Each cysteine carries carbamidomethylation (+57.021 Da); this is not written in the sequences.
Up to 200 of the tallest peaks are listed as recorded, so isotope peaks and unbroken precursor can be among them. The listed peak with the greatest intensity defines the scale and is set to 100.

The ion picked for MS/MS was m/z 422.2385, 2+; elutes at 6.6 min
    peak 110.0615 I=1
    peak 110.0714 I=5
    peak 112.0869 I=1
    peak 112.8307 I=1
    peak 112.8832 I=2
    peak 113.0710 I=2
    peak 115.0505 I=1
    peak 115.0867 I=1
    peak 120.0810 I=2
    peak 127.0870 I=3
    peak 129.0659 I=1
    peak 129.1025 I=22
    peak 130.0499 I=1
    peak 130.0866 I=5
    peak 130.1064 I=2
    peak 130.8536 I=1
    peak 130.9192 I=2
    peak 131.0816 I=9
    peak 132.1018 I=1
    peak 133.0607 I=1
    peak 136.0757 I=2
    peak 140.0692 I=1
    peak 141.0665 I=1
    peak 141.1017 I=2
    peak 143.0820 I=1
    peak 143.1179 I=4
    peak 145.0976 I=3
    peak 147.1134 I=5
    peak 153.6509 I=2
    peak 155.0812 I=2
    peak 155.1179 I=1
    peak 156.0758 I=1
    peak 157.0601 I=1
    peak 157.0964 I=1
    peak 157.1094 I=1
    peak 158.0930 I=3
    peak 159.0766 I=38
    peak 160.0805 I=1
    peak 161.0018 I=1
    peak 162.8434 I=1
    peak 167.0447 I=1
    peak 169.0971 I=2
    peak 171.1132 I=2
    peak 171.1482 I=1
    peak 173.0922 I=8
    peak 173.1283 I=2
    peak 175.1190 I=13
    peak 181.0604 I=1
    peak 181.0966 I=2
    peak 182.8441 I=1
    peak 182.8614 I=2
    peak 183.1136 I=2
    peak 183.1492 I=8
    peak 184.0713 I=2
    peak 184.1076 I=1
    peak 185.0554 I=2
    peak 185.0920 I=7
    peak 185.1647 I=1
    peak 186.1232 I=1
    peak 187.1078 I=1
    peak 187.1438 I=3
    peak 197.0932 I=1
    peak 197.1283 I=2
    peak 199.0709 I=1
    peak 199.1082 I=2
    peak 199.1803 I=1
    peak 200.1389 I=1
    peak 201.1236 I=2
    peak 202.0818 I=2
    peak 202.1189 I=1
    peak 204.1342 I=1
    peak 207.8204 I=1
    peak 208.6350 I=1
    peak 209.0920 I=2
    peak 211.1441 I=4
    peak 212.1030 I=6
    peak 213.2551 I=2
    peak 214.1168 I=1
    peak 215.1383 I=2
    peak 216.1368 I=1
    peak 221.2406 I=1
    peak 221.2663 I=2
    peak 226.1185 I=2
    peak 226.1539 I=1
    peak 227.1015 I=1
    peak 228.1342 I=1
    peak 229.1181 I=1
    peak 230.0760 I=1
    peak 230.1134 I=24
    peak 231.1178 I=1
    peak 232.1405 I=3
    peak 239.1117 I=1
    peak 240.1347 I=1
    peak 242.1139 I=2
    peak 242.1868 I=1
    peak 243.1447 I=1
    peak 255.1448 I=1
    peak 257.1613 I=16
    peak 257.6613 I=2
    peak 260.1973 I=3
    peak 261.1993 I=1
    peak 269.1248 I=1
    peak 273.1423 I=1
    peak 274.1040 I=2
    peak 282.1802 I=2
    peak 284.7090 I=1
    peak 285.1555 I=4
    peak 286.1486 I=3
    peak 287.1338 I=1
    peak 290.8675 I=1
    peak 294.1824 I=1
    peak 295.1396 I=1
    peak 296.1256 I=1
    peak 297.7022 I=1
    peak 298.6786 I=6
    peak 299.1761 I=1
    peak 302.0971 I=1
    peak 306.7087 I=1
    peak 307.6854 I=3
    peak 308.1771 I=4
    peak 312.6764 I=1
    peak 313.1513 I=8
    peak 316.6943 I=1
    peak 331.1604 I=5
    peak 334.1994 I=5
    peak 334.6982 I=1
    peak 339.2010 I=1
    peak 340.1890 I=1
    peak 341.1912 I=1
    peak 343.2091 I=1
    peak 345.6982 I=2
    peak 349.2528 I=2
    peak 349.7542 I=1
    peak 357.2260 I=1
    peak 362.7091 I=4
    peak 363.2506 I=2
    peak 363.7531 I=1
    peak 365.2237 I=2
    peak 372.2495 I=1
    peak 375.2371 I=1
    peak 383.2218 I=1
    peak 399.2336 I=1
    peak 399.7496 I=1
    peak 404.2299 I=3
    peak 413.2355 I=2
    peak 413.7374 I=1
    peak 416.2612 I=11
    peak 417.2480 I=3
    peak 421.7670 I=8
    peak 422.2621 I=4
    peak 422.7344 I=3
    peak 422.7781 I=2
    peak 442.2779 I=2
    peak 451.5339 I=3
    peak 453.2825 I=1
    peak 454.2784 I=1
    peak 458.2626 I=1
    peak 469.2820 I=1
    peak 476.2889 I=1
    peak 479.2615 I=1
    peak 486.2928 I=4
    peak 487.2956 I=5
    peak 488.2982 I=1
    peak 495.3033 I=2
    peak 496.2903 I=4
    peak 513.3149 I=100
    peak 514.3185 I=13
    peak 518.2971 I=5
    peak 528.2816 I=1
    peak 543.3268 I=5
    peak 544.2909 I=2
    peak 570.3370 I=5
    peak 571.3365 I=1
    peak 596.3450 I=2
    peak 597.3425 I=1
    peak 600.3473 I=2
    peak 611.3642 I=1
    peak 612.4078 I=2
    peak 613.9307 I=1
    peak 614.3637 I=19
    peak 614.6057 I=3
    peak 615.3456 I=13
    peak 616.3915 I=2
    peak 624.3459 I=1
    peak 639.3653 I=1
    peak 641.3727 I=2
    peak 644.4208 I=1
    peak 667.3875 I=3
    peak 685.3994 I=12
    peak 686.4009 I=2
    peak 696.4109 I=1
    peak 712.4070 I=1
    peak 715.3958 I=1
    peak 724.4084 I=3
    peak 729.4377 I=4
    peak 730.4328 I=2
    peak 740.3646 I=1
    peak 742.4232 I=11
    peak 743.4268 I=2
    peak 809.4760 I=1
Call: TGATPIAGR (99%)
Modifications: none
Formula: C35H62N12O12
Intensity explained: 56%
Cleavages seen: 7 of 8
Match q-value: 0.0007
Observed mass: 842.462 Da
Specificity: one end was not made by the enzyme
Labelled peaks: 112.0869 immonium R-NH3 | 129.0659 int. GA | 131.0816 a2 | 141.0665 b2-H2O | 145.0976 int. AT-CO | 155.0812 int. AT-H2O | 157.1094 y1-H2O | 158.0930 y1-NH3 | 159.0766 b2 | 160.0805 b2 13C | 171.1132 int. TP-CO | 173.0922 int. AT | 175.1190 y1 | 181.0966 int. TP-H2O | 183.1492 int. PI-CO | 199.1082 int. TP | 202.1189 a3 | 208.6350 y4^2 | 211.1441 int. PI | 212.1030 b3-H2O | 230.1134 b3 | 231.1178 b3 13C | 232.1405 y2 | 257.1613 y5^2 | 257.6613 y5^2 13C | 282.1802 int. PIA | 286.1486 y3-NH3 | 298.6786 y6-H2O^2 | 307.6854 y6^2 | 313.1513 b4-H2O | 331.1604 b4 | 334.1994 y7-H2O^2 | 334.6982 y7-H2O^2 13C | 339.2010 int. PIAG | 362.7091 y8-H2O^2 | 399.2336 y4-NH3 | 413.2355 precursor-H2O^2 | 413.7374 precursor-H2O^2 13C | 416.2612 y4 | 496.2903 y5-NH3 | 513.3149 y5 | 514.3185 y5 13C | 614.3637 y6 | 667.3875 y7-H2O | 685.3994 y7 | 686.4009 y7 13C | 724.4084 y8-H2O | 742.4232 y8 | 743.4268 y8 13C

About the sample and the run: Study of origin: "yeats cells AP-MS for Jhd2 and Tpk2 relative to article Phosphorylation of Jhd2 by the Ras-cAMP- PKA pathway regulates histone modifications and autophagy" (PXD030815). Species of origin: Saccharomyces cerevisiae. The study asks how glucose availability, via the Ras-cAMP-PKA pathway, regulates histone H3K4 trimethylation through phosphorylation of the demethylase Jhd2 by the PKA subunit Tpk2. Affinity purification-mass spectrometry of tagged Jhd2 and Tpk2 from yeast was used to find interacting proteins and to map Jhd2 phosphorylation sites (S321, S340). Yeast grown in YPD to OD600 1.0; bead-beater lysis; anti-FLAG or IgG bead pull-down of tagged bait; on-bead reduction, alkylation, trypsin digestion; C18 desalting; nanoLC (PepMap C18, 70 min gradient) on Q Exactive HF, DDA; Proteome Discoverer search with phosphosites. Sample details: material: affinity-purified protein complexes from cell lysate; medium: YPD rich medium; time: grown to OD600 1.0; extract: anti-FLAG or IgG bead affinity purification, on-bead trypsin digest. Protease: trypsin. Acquisition: HCD on Q Exactive HF.